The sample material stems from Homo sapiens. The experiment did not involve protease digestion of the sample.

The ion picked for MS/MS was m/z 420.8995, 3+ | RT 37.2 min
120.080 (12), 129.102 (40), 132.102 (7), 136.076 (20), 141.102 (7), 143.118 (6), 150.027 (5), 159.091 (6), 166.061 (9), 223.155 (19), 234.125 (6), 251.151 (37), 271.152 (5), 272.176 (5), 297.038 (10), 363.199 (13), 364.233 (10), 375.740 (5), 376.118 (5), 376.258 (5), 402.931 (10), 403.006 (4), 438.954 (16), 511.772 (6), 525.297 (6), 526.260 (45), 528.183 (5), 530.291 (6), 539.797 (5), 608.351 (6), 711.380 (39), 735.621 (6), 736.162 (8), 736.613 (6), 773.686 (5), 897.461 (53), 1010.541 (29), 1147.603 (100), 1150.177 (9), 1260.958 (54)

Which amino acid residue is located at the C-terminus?
Serine, symbol S.

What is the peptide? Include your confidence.
LHIWGKYTRS [99%]

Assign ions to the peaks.
imm(Y): 136.076
imm(W): 159.091
a2: 223.155
b2: 251.151
y3: 363.199
b3: 364.233
y4: 526.260
y6: 711.380
y7: 897.461
y8: 1010.541
y9: 1147.603

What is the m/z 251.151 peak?
The ion b2 accounts for m/z 251.151: the first 2 residues (LH), charge 1+.

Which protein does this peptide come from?
Protein transport protein Sec61 subunit beta (SEC61B, P60468), residues 87 to 96.

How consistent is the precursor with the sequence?
Expected m/z 420.8998; deviation -0.6 ppm.